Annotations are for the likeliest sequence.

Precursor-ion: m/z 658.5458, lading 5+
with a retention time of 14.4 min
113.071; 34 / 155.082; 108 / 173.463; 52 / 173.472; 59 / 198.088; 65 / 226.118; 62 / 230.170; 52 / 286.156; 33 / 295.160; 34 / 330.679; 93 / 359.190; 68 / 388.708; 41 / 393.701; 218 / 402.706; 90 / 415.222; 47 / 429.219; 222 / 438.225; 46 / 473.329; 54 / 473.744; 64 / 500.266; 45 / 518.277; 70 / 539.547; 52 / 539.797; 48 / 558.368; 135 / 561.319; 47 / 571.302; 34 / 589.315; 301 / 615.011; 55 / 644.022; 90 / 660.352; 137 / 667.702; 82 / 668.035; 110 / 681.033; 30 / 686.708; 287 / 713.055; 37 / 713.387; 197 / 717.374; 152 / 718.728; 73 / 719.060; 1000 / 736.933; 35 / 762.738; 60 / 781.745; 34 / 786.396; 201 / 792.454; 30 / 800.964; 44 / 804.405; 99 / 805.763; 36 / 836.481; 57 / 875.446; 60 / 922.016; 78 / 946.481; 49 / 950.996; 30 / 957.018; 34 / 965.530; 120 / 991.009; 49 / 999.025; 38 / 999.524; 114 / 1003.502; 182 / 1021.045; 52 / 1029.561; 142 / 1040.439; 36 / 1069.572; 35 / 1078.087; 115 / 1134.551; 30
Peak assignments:
473.329: y2 +PK(+229.16)
558.368: y5++ +K(+229.16)ER
736.933: y8++ +NQD
800.964: y9++ +Q
836.481: y10++ +A
922.016: y12++ +GN
615.011: y12+++
965.530: y13++ +S
644.022: y13+++
667.702: y14+++ +A
1029.561: y15++ +G
686.708: y15+++
1078.087: y16++ +P
719.060: y16+++
762.738: y17+++ +M
781.745: y18+++ +G
518.277: b4
589.315: b5 +A
660.352: b6 +A
717.374: b7 +G
804.405: b8 +S
875.446: b9 +A
946.481: b10 +A
1003.502: b11 +G
1134.551: b12 +M
792.454: y9-NH3++
957.018: y13-NH3++
1021.045: y15-NH3++
1069.572: y16-NH3++
500.266: b4-H2O
571.302: b5-H2O
786.396: b8-H2O
561.319: a5
155.082: int PG
226.118: int PGA
230.170: tag ion
668.035: y14+++ isotope
Ranking: {"(+229.16)-GGSSAAGSAAGMPGASGNAQNQDK(+229.16)ERPK(+229.16)": "secure"}
Intensity explained: 69%; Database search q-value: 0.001; Organism: Chaetomium thermophilum; Observed mass: 3287.693 Da

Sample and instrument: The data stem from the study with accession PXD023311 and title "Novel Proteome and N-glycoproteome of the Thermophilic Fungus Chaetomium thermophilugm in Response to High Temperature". Taxonomy: Thermochaetoides thermophila. Sample details: strain: CGMCC 3.17990; material: mycelium; medium: CCM medium; time: 3 days growth; temperature: 30, 50 and 55 °C mixed in one TMT set; fraction: 4. Proteolytic enzyme: trypsin. The instrument was Q Exactive Plus, and the fragmentation method was HCD.